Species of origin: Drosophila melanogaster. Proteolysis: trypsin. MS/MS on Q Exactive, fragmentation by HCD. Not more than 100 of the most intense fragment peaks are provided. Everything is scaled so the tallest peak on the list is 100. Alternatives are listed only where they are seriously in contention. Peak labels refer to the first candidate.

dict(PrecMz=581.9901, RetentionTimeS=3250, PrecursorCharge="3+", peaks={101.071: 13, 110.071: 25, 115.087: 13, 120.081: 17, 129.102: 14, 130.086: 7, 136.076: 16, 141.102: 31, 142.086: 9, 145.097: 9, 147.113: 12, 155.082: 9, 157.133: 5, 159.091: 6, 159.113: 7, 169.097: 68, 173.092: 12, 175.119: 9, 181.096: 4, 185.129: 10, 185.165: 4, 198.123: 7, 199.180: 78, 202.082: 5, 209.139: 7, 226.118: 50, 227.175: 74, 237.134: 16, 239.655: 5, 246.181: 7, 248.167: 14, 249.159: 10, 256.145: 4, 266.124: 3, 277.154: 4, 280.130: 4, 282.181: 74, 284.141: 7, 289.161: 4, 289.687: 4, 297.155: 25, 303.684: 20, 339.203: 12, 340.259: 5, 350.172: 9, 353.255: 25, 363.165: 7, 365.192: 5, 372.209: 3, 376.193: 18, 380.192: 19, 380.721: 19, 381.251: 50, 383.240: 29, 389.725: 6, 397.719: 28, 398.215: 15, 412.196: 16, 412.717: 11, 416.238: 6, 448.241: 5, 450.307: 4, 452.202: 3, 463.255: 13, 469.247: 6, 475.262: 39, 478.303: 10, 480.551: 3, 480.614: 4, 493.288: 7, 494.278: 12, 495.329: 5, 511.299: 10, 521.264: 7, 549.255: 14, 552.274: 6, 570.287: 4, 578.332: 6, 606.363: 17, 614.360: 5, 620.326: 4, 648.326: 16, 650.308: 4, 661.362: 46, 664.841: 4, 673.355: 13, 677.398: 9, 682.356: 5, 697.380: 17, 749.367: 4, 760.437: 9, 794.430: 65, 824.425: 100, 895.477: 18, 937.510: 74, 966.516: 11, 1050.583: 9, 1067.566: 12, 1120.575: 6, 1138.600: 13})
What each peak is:
147.11 y1 +K
246.18 y2 +V
383.24 y3 +H
511.30 y4 +Q
697.38 y5 +W
794.43 y6 +P
397.72 y6²⁺
895.48 y7 +T
448.24 y7²⁺
966.52 y8 +A
1067.57 y9 +T
1138.60 y10 +A
682.36 y12²⁺ +PQ
169.10 b2 +PA
282.18 b3 +L
381.25 b4 +V
478.30 b5 +P
606.36 b6 +Q
677.40 b7 +A
129.10 y1-H2O
130.09 y1-NH3
493.29 y4-H2O
673.36 y12-H2O²⁺
760.44 b8-H2O
141.10 a2
353.26 a4
450.31 a5
297.16 int. PQA
365.19 int. QHV
412.20 int. PWQ
452.20 int. WQH
549.26 int. PWQH
570.29 int. PQATAT
648.33 int. PWQHV
101.07 imm. Q
110.07 imm. H
159.09 imm. W
Proposed peptides:
1. PALVPQATATPWQHVK (prob. 0.99)
Modifications: none | Monoisotopic mass: 1742.9468 Da | Explained intensity: 43% | Bonds covered: 14 of 15 | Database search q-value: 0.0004 | Residues the ladder does not order: P1-A2